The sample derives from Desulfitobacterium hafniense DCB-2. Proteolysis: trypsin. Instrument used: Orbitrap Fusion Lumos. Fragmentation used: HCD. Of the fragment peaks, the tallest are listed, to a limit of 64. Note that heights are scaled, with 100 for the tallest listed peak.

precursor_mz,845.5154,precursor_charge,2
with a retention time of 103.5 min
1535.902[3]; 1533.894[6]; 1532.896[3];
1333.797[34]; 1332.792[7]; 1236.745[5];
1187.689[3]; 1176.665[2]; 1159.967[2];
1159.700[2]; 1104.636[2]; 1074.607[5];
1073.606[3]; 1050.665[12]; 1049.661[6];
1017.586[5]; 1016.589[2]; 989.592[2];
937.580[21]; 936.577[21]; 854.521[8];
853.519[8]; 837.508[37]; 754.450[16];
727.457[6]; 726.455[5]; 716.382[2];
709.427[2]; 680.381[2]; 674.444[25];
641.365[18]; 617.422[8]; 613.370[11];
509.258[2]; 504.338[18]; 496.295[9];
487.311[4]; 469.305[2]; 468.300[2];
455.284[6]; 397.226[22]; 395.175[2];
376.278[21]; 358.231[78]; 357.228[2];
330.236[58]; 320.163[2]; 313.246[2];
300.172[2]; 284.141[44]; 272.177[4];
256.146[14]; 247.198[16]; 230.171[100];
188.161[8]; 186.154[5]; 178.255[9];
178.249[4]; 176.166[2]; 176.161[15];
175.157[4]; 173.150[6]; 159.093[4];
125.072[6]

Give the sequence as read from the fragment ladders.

The precursor m/z of 845.5154 at charge 2+ translates to a neutral mass of 1689.016 Da.

y series, read from the C-terminus, beginning at water plus a proton (19.018):
y1 376.278: +357.260 = K(+229.16)
y2 504.338: +128.060 = Q
y3 617.422: +113.084 = L/I
y4 674.444: +57.022 = G
y5 837.508: +163.064 = Y
y6 936.577: +99.069 = V
y7 1049.661: +113.084 = L/I
y9 1332.792: +283.131 = a gap consistent with P + W
From: last y ion; to: whole peptide (MH+); difference: 357.23 = Q with the terminal +229.16

b ions in order from the N-terminus, measured from a proton (1.007):
b1 358.231: +357.224 = Q with the terminal +229.16
b2 455.284: +97.053 = P
b3 641.365: +186.081 = W
b4 754.450: +113.085 = L/I
b5 853.519: +99.069 = V
b6 1016.589: +163.070 = Y
b7 1073.606: +57.017 = G
Spacing between the final b ion and MH+ minus water: 598.41 = residues not identified by this step

The matching peptide is [TMT6plex]-QPWIVYGLQK[TMT6plex]; 1689.002 Da is its calculated mass. These steps cannot tell L from I.

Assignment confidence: high, 99%
Labelled peaks: {"159.09": "immonium W", "230.17": "intact tag", "256.15": "int(PW-CO)", "272.18": "int(WI-CO)", "284.14": "int(PW)", "300.17": "int(WI)", "320.16": "int(VYG)", "330.24": "a1", "358.23": "b1", "376.28": "y1", "397.23": "int(PWI)", "455.28": "b2", "487.31": "y2-NH3", "496.30": "int(PWIV)", "504.34": "y2", "613.37": "a3", "617.42": "y3", "641.37": "b3", "674.44": "y4", "716.38": "int(PWIVYG)", "726.46": "a4", "754.45": "b4", "837.51": "y5", "853.52": "b5", "854.52": "b5 13C", "936.58": "y6", "937.58": "y6 13C", "1016.59": "b6", "1049.66": "y7", "1073.61": "b7", "1332.79": "y9"}